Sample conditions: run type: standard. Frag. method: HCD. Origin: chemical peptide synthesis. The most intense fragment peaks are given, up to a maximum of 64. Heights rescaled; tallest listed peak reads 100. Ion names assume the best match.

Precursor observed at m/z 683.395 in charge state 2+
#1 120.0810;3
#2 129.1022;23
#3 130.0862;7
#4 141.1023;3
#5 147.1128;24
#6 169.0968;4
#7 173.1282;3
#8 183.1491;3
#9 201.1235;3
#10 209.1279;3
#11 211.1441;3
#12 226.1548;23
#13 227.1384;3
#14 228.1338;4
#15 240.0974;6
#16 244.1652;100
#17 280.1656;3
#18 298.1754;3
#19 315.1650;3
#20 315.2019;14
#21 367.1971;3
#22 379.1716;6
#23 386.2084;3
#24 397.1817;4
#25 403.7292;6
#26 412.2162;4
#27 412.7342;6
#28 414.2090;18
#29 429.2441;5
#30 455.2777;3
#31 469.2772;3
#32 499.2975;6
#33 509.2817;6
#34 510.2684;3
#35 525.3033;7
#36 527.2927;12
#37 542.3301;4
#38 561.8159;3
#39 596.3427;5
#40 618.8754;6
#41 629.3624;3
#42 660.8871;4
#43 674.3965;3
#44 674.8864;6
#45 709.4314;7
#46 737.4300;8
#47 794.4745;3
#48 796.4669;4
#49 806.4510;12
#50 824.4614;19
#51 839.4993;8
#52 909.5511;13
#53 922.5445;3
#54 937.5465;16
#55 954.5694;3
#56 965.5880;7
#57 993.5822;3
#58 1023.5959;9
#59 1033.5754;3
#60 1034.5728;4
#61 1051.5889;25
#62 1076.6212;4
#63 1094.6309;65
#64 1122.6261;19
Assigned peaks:
- y(1)+ +K, 147.1128
- y(2)+ +P, 244.1652
- y(3)+ +A, 315.2019
- y(4)+ +N, 429.2441
- y(5)+ +L, 542.3301
- y(6)+ +S, 629.3624
- y(8)+ +PL, 839.4993
- y(11)++ +QRI, 618.8754
- b(3)+ +EQR, 414.2090
- b(4)+ +I, 527.2927
- b(6)+ +PL, 737.4300
- b(7)+ +S, 824.4614
- b(7)++, 412.7342
- b(8)+ +L, 937.5465
- b(8)++, 469.2772
- b(9)+ +N, 1051.5889
- b(10)+ +A, 1122.6261
- b(10)++, 561.8159
- y(1)-H2O+, 129.1022
- y(1)-NH3+, 130.0862
- y(2)-H2O+, 226.1548
- y(2)-NH3+, 227.1384
- y(3)-NH3+, 298.1754
- y(4)-NH3+, 412.2162
- y(5)-NH3+, 525.3033
- b(2)-H2O+, 240.0974
- b(3)-NH3+, 397.1817
- b(4)-H2O+, 509.2817
- b(4)-NH3+, 510.2684
- b(7)-H2O+, 806.4510
- b(7)-H2O++, 403.7292
- b(9)-H2O+, 1033.5754
- a(4)+, 499.2975
- a(6)+, 709.4314
- a(7)+, 796.4669
- a(8)+, 909.5511
- a(9)+, 1023.5959
- a(10)+, 1094.6309
- p-H2O++, 674.3965
- p-NH3++, 674.8864
- internal-AP-CO, 141.1023
- internal-AP, 169.0968
- internal-LS-CO, 173.1282
- internal-IP-CO, 183.1491
- internal-LS, 201.1235
- internal-IP, 211.1441
- internal-LN, 228.1338
- internal-SLN, 315.1650
- internal-PLSLNA, 596.3427
- b(9)-H2O+ isotope, 1034.5728
Peptide matches: {"EQRIPLSLNAPK": "99%"}
PTMs: none; Explained intensity: 92%; Bonds covered: 9 of 11; Neutral mass: 1364.775 Da; Residues the ladder does not order: Q2-R3, P5-L6